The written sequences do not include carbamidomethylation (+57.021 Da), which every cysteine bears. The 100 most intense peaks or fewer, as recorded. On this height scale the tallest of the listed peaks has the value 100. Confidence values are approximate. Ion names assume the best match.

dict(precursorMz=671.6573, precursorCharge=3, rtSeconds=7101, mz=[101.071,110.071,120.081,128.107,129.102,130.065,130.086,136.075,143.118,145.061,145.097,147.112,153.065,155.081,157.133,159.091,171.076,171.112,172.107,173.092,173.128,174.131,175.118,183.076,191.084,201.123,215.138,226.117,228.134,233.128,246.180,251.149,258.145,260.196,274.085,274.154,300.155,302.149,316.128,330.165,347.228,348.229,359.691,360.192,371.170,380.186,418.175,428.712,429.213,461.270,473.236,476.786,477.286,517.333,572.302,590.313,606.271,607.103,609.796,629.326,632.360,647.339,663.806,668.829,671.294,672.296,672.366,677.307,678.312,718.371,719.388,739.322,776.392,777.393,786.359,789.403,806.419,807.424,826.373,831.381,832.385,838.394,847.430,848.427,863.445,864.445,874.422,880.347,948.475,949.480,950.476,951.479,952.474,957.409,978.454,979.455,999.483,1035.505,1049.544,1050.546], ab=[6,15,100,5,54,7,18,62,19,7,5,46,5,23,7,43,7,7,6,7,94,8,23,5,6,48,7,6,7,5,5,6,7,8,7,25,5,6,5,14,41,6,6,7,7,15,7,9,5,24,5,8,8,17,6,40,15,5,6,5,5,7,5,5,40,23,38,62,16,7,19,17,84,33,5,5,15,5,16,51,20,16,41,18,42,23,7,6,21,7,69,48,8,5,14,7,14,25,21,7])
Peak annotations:
147.11 → y1+ +K
260.20 → y2+ +L
347.23 → y3+ +S
461.27 → y4+ +N
590.31 → y5+ +E
776.39 → y6+ +W
847.43 → y7+ +A
948.48 → y8+ +T
1035.51 → y9+ +S
668.83 → y12++ +PGF
606.27 → b5+
677.31 → b6+ +A
831.38 → b8+ +PG
978.45 → b9+ +F
129.10 → y1-H2O+
130.09 → y1-NH3+
572.30 → y5-H2O+
380.19 → y6-NH3++
145.10 → int(TA-CO)
155.08 → int(PG)
173.09 → int(TA)
173.13 → int(SL-CO)
201.12 → int(SL)
226.12 → int(APG)
302.15 → int(PGF)
316.13 → int(WE)
418.18 → int(M[+15.9949]AQA)
101.07 → Imm-Q
120.08 → Imm-F
159.09 → Imm-W
174.13 → int(SL-CO) isotope
348.23 → y3+ isotope
678.31 → b6+ isotope
777.39 → y6+ isotope
832.39 → b8+ isotope
848.43 → y7+ isotope
949.48 → y8+ isotope
979.46 → b9+ isotope
Ranked matches:
1. KMM[+15.9949]AQAPGFSTAWENSLK (confidence 65%)
2. KM[+15.9949]MAQAPGFSTAWENSLK (confidence 35%)
Observed mass: 2011.950 Da

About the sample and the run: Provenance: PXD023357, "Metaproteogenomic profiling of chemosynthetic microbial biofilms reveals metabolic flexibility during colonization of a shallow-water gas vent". Sample conditions: organism: microbial mat metagenome (Epsilon- and Gammaproteobacteria); material: filamentous microbial biofilm; setting: shallow-water marine gas vent, about 3 m depth; extract: total protein, Laemmli buffer and urea, in-gel trypsin digest; method: label-free nanoLC-MS/MS, C18, Q Exactive HF, data-dependent acquisition. Protein digestion was performed with trypsin.